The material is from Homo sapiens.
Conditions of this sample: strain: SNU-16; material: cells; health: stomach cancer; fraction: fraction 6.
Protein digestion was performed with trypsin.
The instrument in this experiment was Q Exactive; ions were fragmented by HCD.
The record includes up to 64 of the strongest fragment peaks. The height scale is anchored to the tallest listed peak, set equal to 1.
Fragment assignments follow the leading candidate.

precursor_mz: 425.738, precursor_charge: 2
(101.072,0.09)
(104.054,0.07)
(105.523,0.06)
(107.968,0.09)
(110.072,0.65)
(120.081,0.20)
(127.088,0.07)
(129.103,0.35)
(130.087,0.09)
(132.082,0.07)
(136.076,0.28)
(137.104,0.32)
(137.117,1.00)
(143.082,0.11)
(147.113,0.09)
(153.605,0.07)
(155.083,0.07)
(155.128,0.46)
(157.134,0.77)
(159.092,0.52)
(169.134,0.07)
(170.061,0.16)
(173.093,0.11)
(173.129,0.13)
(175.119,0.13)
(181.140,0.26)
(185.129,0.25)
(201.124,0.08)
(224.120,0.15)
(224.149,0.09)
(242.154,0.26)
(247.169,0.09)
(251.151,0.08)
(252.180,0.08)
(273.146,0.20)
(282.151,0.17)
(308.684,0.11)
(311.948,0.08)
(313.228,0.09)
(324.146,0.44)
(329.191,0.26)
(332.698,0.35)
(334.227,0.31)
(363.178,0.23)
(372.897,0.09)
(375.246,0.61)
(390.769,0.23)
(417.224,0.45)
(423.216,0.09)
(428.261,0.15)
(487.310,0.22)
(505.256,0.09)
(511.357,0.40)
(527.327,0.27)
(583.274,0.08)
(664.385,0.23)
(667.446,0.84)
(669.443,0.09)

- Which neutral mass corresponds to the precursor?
  M = (m/z − 1.00728) × 2 = 849.461 Da.

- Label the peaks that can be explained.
  155.128	y1 +K[Label:13C(6)15N(2)]
329.191	y3 +SS
428.261	y4 +V
527.327	y5 +V
664.385	y6 +H
332.698	y6++
324.146	b2 +WH
423.216	b3 +V
137.117	y1-H2O
224.149	y2-H2O
417.224	prec-NH3++
110.072	imm(H)
159.092	imm(W)

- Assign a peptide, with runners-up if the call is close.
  {"WHVVSSK[Label:13C(6)15N(2)]": "almost certain"}

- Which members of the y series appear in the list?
  y1, y3, y4, y5 and y6.

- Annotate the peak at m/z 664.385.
  At m/z 664.385 the ion is y6, which denotes the last 6 residues (HVVSSK), charge 1+.

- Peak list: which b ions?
  b2 and b3.